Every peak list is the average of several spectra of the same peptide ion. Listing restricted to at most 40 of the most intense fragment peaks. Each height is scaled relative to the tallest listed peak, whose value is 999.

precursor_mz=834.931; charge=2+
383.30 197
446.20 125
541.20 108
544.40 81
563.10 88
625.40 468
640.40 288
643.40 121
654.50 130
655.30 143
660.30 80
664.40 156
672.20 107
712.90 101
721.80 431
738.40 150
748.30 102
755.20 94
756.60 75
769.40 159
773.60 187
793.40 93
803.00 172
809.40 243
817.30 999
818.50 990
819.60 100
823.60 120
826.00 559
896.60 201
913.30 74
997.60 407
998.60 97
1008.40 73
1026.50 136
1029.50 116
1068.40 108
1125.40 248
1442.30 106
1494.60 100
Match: LLDSDGATSAILEAHR
Probability correct: 0.99
PTMs: none
Molecular formula: C70H117N21O26
Calculated monoisotopic mass: 1667.8479 Da
Intensity explained: 48%
Cleavages seen: 11 of 15
Species: Escherichia coli
Residues whose order the peaks leave open: S4-D5, L12-E13, A14-H15
Ions assigned: [(383.30, "y3"), (544.40, "b5"), (625.40, "y5"), (654.50, "b7-H2O"), (664.40, "y13²⁺"), (672.20, "b7"), (712.90, "y14-H2O²⁺"), (721.80, "y14²⁺"), (738.40, "y6"), (756.60, "b8-NH3"), (773.60, "b8"), (809.40, "y7"), (826.00, "precursor-H2O²⁺"), (896.60, "y8"), (913.30, "b10-H2O"), (997.60, "y9"), (998.60, "y9+i"), (1026.50, "b11-H2O"), (1068.40, "y10"), (1494.60, "b15")]

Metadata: The sample material stems from Escherichia coli. Which fragmentation method? CID. Fragment m/z values are accurate only to about 0.5.